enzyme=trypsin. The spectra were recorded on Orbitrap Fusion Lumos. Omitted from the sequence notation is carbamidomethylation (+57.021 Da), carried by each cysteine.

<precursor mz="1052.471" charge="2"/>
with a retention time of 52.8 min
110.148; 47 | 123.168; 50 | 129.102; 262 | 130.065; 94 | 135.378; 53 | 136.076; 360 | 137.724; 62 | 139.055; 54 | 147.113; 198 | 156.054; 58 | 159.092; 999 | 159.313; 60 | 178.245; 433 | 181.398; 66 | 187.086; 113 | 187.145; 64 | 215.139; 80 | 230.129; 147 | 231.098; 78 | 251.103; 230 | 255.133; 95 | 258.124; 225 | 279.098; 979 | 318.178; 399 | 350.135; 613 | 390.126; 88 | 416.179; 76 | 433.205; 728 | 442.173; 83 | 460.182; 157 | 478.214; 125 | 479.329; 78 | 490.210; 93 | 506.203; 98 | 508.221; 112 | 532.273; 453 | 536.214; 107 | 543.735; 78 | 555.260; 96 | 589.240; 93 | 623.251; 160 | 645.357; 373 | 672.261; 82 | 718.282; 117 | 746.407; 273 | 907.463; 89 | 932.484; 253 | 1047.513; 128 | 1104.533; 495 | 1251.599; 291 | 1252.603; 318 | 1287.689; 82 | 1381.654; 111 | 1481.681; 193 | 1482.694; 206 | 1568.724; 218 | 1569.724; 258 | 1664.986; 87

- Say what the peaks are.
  {"y1 +K": 147.113, "y3 +GN": 318.178, "y4 +D": 433.205, "y5 +V": 532.273, "y6 +L": 645.357, "y7 +T": 746.407, "y8 +W": 932.484, "y9 +D": 1047.513, "y10 +G": 1104.533, "y11 +F": 1251.599, "y13 +TE": 1481.681, "y14 +S": 1568.724, "b2 +YD": 279.098, "b3 +A": 350.135, "b4 +W": 536.214, "b5 +S": 623.251, "y1-H2O": 129.102, "y4-NH3": 416.179, "a2": 251.103, "a4": 508.221, "internal TL-CO": 187.145, "internal TL": 215.139, "internal AW-CO": 230.129, "internal TE": 231.098, "internal AW": 258.124, "internal DAWS": 460.182, "internal FGDW": 506.203, "immonium Y": 136.076, "immonium W": 159.092, "y11 isotope": 1252.603, "y13 isotope": 1482.694, "y14 isotope": 1569.724}

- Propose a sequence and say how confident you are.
  YDAWSTEFGDWTLVDGNK
P(correct): 0.99

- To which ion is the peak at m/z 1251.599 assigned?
  You are looking at y11 at m/z 1251.599, which corresponds to the last 11 residues (FGDWTLVDGNK), charge 1+.